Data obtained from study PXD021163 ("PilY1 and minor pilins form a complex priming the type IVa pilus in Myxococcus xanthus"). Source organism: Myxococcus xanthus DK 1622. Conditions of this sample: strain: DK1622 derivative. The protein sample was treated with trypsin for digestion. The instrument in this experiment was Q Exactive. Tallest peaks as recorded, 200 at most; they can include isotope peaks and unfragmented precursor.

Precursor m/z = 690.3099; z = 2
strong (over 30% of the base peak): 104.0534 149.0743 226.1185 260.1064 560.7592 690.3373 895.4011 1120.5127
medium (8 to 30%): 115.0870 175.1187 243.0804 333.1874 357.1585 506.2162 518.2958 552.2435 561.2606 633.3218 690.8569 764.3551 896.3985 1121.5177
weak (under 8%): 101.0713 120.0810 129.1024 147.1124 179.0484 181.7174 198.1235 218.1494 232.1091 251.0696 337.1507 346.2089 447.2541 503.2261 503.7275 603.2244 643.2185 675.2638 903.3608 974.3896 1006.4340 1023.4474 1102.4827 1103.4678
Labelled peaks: y1 +K (147.1124); y2 +A (218.1494); y3 +Q (346.2089); y4 +T (447.2541); y5 +A (518.2958); y6 +D (633.3218); y7 +M (764.3551); y8 +M (895.4011); y9 +Q (1023.4474); y10 +P (1120.5127); y10 2+ (560.7592); b2 +MQ (260.1064); b3 +P (357.1585); y1-H2O (129.1024); y9-NH3 (1006.4340); y9-H2O 2+ (503.2261); y10-NH3 2+ (552.2435); b2-NH3 (243.0804); a2 (232.1091); int(QP-CO) (198.1235); int(QP) (226.1185); int(PQMMD) (603.2244); immonium Q (101.0713); immonium M (104.0534); y9-H2O 2+ isotope (503.7275); y10 2+ isotope (561.2606); y8 isotope (896.3985); y10 isotope (1121.5177)
Match: MQPQMMDATQAK
Reliability: firm
Other contenders: none
Molecular formula: C55H94N16O19S3; Precursor error: +0.7 ppm; Backbone bonds with an ion: 10 of 11; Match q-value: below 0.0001; Protein match: Membrane protein insertase YidC (yidC, Q1CVG1); Location: 527-538; Protein's organism: Myxococcus xanthus; Neutral mass: 1378.605 Da